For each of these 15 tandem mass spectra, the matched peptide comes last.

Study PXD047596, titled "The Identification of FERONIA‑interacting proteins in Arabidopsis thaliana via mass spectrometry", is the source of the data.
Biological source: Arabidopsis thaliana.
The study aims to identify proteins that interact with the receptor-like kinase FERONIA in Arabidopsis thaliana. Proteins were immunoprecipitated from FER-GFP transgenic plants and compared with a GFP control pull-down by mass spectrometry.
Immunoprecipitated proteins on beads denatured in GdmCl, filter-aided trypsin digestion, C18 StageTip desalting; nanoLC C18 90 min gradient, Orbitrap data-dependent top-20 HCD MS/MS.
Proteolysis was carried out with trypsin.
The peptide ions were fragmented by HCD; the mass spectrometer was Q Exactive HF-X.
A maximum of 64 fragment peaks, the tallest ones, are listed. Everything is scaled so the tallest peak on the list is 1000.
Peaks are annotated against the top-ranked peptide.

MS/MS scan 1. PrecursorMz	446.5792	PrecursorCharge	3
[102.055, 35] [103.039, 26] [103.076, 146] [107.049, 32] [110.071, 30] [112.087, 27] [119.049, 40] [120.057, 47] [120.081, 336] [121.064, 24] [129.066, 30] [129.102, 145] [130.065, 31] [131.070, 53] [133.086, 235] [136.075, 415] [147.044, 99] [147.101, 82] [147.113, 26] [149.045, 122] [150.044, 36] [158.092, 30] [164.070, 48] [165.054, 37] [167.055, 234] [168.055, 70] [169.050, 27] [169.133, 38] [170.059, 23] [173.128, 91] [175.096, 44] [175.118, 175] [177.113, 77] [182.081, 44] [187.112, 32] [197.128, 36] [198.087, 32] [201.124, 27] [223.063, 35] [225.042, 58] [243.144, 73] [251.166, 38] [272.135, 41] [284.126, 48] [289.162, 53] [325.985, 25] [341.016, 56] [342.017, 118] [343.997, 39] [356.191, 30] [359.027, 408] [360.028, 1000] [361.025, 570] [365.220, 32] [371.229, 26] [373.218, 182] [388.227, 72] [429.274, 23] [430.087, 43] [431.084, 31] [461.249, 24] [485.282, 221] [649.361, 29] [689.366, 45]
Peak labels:
- y1 +R, 175.118
- y3 +PT, 373.218
- y3^2, 187.112
- y5 +YI, 649.361
- b4, 461.249
- b6 +VE, 689.366
- y1-NH3, 158.092
- y3-NH3, 356.191
- imm. E, 102.055
- imm. R-NH3, 112.087
- imm. F, 120.081
- imm. Y, 136.075
Best candidate: KGQFVEYIPTR
Probability correct: 90%
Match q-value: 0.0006
Protein: Delta(24)-sterol reductase (DIM, Q39085)
Organism: Arabidopsis thaliana
Precursor neutral mass: 1336.716 Da

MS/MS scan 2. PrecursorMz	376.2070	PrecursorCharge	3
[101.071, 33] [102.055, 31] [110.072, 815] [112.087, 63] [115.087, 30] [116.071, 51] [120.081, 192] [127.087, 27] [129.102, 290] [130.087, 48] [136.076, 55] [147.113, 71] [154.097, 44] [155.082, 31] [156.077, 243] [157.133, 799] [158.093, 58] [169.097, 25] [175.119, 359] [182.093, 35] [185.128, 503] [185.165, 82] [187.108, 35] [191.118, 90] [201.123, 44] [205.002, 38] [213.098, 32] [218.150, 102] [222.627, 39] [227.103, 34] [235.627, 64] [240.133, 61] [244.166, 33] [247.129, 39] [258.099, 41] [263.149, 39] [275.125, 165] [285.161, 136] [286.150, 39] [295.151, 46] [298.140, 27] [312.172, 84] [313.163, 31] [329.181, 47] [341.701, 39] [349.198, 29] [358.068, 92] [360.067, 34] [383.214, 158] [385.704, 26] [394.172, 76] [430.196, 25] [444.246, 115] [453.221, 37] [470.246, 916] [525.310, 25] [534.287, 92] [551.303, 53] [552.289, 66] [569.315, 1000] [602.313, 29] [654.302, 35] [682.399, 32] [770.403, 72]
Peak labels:
- y1 +K, 147.113
- y2 +A, 218.150
- y4 +PE, 444.246
- y4^2, 222.627
- y6 +SA, 602.313
- y8 +PA, 770.403
- y8^2, 385.704
- y1-H2O, 129.102
- y1-NH3, 130.087
- y3-H2O, 329.181
- a2, 201.123
- imm. E, 102.055
Best candidate: VEKPASAPEAK
Probability correct: 90%
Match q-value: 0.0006
Precursor neutral mass: 1125.599 Da

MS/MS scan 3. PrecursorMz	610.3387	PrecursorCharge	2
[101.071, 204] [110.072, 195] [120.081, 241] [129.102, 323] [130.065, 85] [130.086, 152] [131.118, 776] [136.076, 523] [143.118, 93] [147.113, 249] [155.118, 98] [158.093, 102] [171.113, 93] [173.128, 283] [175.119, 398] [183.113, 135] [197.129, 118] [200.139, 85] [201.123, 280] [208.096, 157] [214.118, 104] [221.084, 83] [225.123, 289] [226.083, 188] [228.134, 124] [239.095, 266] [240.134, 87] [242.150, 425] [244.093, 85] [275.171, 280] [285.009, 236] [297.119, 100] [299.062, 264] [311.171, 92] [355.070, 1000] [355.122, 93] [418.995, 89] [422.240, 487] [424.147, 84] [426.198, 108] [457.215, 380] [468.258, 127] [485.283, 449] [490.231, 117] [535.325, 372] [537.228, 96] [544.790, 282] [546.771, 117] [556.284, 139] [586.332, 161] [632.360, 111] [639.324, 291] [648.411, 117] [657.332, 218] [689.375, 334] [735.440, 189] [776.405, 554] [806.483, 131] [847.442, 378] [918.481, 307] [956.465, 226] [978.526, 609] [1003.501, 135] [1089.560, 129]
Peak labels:
- y1 +K, 147.113
- y3 +GA, 275.171
- y4 +F, 422.240
- y5 +L, 535.325
- y6 +I, 648.411
- y7 +S, 735.440
- y8 +A, 806.483
- y10 +GD, 978.526
- b2 +LQ, 242.150
- y1-H2O, 129.102
- y1-NH3, 130.086
- y2-H2O, 200.139
- y2-NH3, 201.123
- y11-NH3, 1089.560
- y11-H2O^2, 544.790
- b2-NH3, 225.123
- internal GDA, 244.093
- imm. Q, 101.071
- imm. F, 120.081
Best candidate: LQGDASILFGAK
Probability correct: 99%
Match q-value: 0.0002
Precursor neutral mass: 1218.663 Da

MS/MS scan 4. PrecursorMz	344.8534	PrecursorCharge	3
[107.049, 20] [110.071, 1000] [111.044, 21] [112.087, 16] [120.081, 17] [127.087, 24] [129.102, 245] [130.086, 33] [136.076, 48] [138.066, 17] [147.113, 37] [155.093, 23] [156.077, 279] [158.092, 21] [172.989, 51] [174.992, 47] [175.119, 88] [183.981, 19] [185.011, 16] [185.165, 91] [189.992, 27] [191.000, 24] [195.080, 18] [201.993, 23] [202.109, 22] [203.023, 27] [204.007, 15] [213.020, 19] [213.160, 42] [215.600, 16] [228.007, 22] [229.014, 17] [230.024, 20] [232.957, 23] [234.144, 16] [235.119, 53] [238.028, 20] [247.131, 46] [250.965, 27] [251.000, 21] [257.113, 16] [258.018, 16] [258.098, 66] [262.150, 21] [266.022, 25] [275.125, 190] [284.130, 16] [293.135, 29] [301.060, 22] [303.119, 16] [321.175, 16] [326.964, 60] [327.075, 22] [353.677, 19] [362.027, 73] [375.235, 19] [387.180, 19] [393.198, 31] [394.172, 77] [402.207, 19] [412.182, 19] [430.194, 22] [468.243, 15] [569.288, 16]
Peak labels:
- y1 +K, 147.113
- y2 +S, 234.144
- y3 +S, 321.175
- y4 +F, 468.243
- y5 +T, 569.288
- y6^2 +H, 353.677
- y7^2 +P, 402.207
- y1-H2O, 129.102
- y1-NH3, 130.086
- y7-H2O^2, 393.198
- imm. H, 110.071
- imm. F, 120.081
Best candidate: TKPHTFSSK
Probability correct: 99%
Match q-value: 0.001
Precursor neutral mass: 1031.538 Da

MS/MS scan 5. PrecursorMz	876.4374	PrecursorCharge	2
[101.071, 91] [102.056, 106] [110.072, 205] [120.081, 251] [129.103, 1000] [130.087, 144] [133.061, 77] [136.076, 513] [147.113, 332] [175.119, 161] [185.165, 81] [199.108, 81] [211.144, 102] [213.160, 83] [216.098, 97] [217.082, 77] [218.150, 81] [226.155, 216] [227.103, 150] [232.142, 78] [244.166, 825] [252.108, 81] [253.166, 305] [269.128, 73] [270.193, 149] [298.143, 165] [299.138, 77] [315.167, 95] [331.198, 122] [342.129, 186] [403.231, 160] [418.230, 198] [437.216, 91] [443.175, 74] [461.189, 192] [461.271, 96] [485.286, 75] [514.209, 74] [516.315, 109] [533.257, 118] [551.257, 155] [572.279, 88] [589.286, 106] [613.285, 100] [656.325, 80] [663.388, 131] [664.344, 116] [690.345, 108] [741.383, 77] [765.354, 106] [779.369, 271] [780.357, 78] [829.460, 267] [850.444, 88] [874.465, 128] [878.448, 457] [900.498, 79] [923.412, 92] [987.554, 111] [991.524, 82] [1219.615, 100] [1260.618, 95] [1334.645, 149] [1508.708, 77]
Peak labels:
- y1 +K, 147.113
- y2 +P, 244.166
- y3 +S, 331.198
- y4 +S, 418.230
- y5 +D, 533.257
- y9, 923.412
- b2 +IR, 270.193
- b7, 829.460
- b8 +A, 900.498
- b11 +FGD, 1219.615
- b12 +D, 1334.645
- b14 +SS, 1508.708
- y1-H2O, 129.103
- y1-NH3, 130.087
- y2-H2O, 226.155
- b2-NH3, 253.166
- imm. F, 120.081
Best candidate: IRPSLFDAFGDDSSPK
Probability correct: 99%
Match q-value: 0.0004
Precursor neutral mass: 1750.860 Da

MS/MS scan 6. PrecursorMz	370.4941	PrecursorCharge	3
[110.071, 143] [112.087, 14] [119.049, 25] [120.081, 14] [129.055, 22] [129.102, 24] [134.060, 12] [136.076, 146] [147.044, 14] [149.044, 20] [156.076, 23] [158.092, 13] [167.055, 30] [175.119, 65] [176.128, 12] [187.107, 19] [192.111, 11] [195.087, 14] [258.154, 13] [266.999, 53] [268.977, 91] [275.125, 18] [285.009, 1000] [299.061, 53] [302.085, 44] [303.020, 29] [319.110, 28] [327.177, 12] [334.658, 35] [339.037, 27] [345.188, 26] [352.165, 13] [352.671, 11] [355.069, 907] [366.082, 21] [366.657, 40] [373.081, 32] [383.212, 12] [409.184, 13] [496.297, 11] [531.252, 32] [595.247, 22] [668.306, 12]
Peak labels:
- y1 +R, 175.119
- y3 +M[Oxidation]S, 409.184
- y5 +GE, 595.247
- y6^2 +H, 366.657
- y1-NH3, 158.092
- y3-CH4SO, 345.188
- y5-CH4SO, 531.252
- y6-CH4SO^2, 334.658
- imm. H, 110.071
- imm. R-NH3, 112.087
- imm. Y, 136.076
Best candidate: YDVHGEM[Oxidation]SR
Probability correct: 90%
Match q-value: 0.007
Precursor neutral mass: 1108.460 Da

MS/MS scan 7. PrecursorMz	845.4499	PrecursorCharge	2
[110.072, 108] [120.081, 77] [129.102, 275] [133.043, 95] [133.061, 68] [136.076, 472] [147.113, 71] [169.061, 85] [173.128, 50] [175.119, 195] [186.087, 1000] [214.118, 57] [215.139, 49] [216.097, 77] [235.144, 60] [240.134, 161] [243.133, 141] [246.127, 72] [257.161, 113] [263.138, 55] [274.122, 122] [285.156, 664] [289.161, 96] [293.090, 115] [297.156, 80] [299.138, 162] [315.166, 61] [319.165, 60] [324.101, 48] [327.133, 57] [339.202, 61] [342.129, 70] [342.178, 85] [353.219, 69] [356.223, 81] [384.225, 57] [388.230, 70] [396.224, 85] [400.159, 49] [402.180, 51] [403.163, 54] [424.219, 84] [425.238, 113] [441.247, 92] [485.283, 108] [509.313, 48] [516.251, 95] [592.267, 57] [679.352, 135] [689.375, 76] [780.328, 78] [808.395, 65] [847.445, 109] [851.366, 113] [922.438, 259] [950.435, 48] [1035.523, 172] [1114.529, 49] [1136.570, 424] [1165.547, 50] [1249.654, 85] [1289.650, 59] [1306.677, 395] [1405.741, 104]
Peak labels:
- y1 +R, 175.119
- y2 +N, 289.161
- y3 +V, 388.230
- y5 +YQ, 679.352
- y6 +E, 808.395
- y7 +N, 922.438
- y8 +I, 1035.523
- y9 +T, 1136.570
- y10 +I, 1249.654
- y11 +G, 1306.677
- y12 +V, 1405.741
- b2 +AN, 186.087
- b3 +V, 285.156
- b4 +V, 384.225
- b5 +G, 441.247
- y11-NH3, 1289.650
- b2-NH3, 169.061
- b5-NH3, 424.219
- a3, 257.161
- internal NV, 214.118
- internal IT, 215.139
- internal QVN, 342.178
- imm. Y, 136.076
Best candidate: ANVVGITINEYQVNR
Probability correct: 99%
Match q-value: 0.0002
Precursor neutral mass: 1688.885 Da

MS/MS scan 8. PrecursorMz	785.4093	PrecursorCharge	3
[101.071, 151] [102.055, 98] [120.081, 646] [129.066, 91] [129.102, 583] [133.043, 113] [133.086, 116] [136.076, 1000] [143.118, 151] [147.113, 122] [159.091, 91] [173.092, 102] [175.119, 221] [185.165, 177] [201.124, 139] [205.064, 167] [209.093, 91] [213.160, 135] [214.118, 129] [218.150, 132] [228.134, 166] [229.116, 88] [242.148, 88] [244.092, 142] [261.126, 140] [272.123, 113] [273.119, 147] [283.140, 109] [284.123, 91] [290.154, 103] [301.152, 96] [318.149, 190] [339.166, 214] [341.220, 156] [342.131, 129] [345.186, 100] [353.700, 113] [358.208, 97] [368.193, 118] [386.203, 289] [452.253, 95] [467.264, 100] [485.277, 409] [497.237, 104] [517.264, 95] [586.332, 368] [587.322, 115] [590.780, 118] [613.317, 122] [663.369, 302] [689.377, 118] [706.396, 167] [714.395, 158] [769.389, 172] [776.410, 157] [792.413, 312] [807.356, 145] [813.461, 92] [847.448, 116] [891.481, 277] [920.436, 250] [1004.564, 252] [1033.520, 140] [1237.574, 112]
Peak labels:
- y1 +K, 147.113
- y2 +A, 218.150
- y7, 663.369
- y8 +E, 792.413
- y9 +V, 891.481
- y10 +L, 1004.564
- b2 +YP, 261.126
- b8, 807.356
- b9 +I, 920.436
- b10 +L, 1033.520
- b12 +M[Oxidation]G, 1237.574
- y1-H2O, 129.102
- y2-NH3, 201.124
- internal LM[Oxidation]G, 318.149
- imm. E, 102.055
- imm. Y, 136.076
Best candidate: YPSTGTEAILM[Oxidation]GILVEGTSTVAK
Probability correct: 99%
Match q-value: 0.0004
Precursor neutral mass: 2353.206 Da

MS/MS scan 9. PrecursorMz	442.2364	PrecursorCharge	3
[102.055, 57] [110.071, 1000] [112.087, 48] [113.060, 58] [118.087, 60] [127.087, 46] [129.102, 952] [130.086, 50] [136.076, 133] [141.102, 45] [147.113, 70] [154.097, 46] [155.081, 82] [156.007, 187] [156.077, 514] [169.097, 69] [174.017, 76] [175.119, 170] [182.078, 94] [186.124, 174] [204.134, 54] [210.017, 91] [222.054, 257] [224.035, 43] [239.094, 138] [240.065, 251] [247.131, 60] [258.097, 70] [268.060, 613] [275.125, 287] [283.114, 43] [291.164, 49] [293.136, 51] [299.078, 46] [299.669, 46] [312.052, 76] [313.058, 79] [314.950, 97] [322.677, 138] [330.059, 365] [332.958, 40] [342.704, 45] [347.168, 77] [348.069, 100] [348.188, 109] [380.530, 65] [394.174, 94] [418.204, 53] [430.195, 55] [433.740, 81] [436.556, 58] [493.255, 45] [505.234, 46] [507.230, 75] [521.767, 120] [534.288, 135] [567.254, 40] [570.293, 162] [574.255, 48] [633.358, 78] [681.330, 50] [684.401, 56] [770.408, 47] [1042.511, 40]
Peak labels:
- y1 +K, 147.113
- y2 +G, 204.134
- y3 +S, 291.164
- y4 +G, 348.188
- y6 +SV, 534.288
- y7 +V, 633.358
- y8 +H, 770.408
- y11^2 +GGT, 493.255
- y12^2 +G, 521.767
- y13^2 +P, 570.293
- y13^3, 380.530
- b2 +GK, 186.124
- y1-H2O, 129.102
- y1-NH3, 130.086
- b2-NH3, 169.097
- internal PGGGTH, 507.230
- imm. H, 110.071
Best candidate: GKPGGGTHVSVGSGK
Probability correct: 99%
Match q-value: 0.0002
Precursor neutral mass: 1323.687 Da

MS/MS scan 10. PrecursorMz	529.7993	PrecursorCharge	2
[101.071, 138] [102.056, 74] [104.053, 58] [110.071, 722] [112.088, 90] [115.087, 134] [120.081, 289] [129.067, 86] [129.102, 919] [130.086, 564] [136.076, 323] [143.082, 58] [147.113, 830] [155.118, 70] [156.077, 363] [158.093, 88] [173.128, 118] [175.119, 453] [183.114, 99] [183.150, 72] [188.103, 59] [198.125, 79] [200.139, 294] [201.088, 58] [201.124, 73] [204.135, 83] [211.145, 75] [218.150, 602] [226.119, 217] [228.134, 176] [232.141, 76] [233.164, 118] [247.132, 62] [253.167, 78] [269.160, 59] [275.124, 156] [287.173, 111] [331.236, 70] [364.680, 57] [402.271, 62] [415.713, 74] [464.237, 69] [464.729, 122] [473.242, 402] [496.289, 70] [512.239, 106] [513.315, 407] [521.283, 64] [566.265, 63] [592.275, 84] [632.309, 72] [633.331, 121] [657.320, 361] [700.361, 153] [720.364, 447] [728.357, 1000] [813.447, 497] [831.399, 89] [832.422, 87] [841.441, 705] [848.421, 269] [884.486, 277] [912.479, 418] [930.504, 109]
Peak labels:
- y1 +K, 147.113
- y2 +A, 218.150
- y3 +L, 331.236
- y4 +A, 402.271
- b5, 657.320
- b6 +A, 728.357
- b6^2, 364.680
- b7 +L, 841.441
- b8 +A, 912.479
- y1-H2O, 129.102
- y1-NH3, 130.086
- y2-H2O, 200.139
- y2-NH3, 201.124
- b2-NH3, 253.167
- a6, 700.361
- a7, 813.447
- a8, 884.486
- precursor-NH3^2, 521.283
- imm. E, 102.056
- imm. R-NH3, 112.088
Best candidate: IREEEALAK
Probability correct: 90%
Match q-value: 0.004
Protein: NADH dehydrogenase [ubiquinone] 1 beta subcomplex subunit 7 (At2g02050, Q9SKC9)
Organism: Arabidopsis thaliana
Precursor neutral mass: 1057.584 Da

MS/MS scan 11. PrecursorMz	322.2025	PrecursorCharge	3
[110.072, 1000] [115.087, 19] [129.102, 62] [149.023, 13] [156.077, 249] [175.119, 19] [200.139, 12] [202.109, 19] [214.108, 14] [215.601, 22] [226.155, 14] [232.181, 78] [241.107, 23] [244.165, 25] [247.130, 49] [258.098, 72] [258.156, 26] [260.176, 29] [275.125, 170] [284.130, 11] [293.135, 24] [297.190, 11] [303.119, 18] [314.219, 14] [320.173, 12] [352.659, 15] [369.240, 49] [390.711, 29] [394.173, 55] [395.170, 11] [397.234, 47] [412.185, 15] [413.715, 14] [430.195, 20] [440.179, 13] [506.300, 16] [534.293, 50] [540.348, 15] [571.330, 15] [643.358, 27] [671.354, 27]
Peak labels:
- y2 +PK, 244.165
- y5 +PAK, 540.348
- b2 +KA, 200.139
- b3 +P, 297.190
- y1-H2O, 129.102
- y2-H2O, 226.155
Best candidate: KAPQPAKPK
Probability correct: 90%
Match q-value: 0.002
Precursor neutral mass: 963.586 Da

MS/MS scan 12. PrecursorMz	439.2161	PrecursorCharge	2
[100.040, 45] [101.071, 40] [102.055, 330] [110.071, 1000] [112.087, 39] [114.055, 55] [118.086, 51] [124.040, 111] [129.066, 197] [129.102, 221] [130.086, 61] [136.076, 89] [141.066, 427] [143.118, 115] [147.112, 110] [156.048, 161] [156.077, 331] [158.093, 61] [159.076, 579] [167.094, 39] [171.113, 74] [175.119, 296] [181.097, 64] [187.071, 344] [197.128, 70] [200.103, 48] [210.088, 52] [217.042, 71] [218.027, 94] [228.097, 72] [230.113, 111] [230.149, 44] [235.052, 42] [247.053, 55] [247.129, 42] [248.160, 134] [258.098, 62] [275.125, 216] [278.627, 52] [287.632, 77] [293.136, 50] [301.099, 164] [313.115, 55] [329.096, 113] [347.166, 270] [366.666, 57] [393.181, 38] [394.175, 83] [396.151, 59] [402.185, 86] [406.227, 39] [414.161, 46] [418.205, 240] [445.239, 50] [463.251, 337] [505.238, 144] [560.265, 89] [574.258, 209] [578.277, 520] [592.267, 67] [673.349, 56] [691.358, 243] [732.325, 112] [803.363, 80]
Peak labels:
- y1 +K, 147.112
- y2 +T, 248.160
- y4 +GT, 406.227
- y5 +G, 463.251
- y6 +D, 578.277
- y7 +I, 691.358
- b2 +GE, 187.071
- y1-H2O, 129.102
- y1-NH3, 130.086
- y2-H2O, 230.149
- y5-H2O, 445.239
- y6-H2O, 560.265
- y7-H2O, 673.349
- a2, 159.076
- imm. E, 102.055
Best candidate: GEIDGGTTK
Probability correct: 99%
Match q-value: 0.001
Precursor neutral mass: 876.418 Da

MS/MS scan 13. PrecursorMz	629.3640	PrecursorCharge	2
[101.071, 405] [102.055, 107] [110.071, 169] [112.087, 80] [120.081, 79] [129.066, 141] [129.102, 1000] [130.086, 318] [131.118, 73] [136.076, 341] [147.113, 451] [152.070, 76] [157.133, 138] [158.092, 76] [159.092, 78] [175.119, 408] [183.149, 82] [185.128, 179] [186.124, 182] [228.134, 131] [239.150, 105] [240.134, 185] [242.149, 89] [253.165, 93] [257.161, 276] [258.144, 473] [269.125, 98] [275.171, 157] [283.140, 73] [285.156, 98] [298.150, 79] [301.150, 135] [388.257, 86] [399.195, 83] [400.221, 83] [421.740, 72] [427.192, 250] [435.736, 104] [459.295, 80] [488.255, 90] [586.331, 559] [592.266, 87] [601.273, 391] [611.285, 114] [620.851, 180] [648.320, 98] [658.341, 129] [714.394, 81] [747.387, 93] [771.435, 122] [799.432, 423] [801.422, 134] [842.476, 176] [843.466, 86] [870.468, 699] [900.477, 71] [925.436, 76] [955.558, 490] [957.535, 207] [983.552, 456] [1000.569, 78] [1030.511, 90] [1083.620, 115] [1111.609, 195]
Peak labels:
- y1 +K, 147.113
- y2 +Q, 275.171
- y3 +L, 388.257
- y4 +A, 459.295
- b7, 799.432
- b7^2, 400.221
- b8 +A, 870.468
- b8^2, 435.736
- b9 +L, 983.552
- b10 +Q, 1111.609
- y1-H2O, 129.102
- y1-NH3, 130.086
- y2-H2O, 257.161
- y2-NH3, 258.144
- y8-NH3^2, 421.740
- b2-NH3, 253.165
- a7, 771.435
- a8, 842.476
- a9, 955.558
- a10, 1083.620
- precursor-NH3^2, 620.851
- imm. Q, 101.071
- imm. E, 102.055
- imm. R-NH3, 112.087
Best candidate: IREGITEALQK
Probability correct: 90%
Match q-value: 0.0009
Precursor neutral mass: 1256.713 Da

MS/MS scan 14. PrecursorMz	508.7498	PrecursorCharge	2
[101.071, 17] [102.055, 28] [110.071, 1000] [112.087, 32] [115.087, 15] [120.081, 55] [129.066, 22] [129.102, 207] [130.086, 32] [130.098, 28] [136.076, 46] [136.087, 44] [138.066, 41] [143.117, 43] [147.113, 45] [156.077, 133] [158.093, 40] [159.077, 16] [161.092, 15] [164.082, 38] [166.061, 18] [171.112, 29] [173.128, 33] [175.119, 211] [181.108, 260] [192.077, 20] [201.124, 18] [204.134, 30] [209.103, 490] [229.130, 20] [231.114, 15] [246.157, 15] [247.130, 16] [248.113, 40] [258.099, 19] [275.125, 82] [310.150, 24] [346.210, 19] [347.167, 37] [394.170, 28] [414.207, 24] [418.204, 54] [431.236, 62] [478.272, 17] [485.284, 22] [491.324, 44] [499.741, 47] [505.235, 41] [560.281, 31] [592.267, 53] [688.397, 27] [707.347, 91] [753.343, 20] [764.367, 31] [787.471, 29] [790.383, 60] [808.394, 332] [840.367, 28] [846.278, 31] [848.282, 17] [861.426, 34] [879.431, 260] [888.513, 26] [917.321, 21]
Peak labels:
- y1 +R, 175.119
- y2 +A, 246.157
- y4 +NA, 431.236
- y5 +E, 560.281
- y6 +F, 707.347
- y7 +T, 808.394
- y8 +A, 879.431
- b2 +HA, 209.103
- b3 +T, 310.150
- y1-NH3, 158.093
- y2-NH3, 229.130
- y4-NH3, 414.207
- y7-H2O, 790.383
- y8-H2O, 861.426
- a2, 181.108
- precursor-H2O^2, 499.741
- imm. E, 102.055
- imm. H, 110.071
- imm. R-NH3, 112.087
- imm. F, 120.081
Best candidate: HATFENAAR
Probability correct: 99%
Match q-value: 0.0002
Protein: Ras-related protein RABA1a (RABA1A, P28185)
Organism: Arabidopsis thaliana
Precursor neutral mass: 1015.485 Da

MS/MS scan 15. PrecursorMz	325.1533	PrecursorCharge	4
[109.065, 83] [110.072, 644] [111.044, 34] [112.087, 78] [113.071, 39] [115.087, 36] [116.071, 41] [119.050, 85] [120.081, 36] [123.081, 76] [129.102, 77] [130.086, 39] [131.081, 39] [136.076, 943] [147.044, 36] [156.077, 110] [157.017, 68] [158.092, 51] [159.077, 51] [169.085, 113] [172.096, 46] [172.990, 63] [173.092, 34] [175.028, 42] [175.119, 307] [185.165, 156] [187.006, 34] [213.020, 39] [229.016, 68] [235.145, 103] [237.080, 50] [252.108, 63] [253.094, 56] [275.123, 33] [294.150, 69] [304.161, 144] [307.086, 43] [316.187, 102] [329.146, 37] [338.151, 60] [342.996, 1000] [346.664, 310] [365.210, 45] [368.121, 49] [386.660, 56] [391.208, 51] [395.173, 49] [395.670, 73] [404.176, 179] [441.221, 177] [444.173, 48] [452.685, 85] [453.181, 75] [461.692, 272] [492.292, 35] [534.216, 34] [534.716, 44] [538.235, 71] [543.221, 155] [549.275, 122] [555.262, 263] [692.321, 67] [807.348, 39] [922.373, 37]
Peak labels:
- y1 +R, 175.119
- y2 +E, 304.161
- y3 +H, 441.221
- y4 +N, 555.262
- y5 +H, 692.321
- y5^2, 346.664
- y6 +D, 807.348
- y6^2, 404.176
- y7 +D, 922.373
- y7^2, 461.692
- y8^2 +Y, 543.221
- y1-NH3, 158.092
- y4-NH3, 538.235
- y5-NH3^2, 338.151
- y6-H2O^2, 395.173
- y7-H2O^2, 452.685
- y7-NH3^2, 453.181
- y8-H2O^2, 534.216
- a2, 185.165
- internal HN, 252.108
- internal DH, 253.094
- internal DDH, 368.121
- imm. H, 110.072
- imm. R-NH3, 112.087
- imm. Y, 136.076
- y8-H2O^2 M+1, 534.716
Best candidate: IVYDDHNHER
Probability correct: 99%
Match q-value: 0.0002
Precursor neutral mass: 1296.584 Da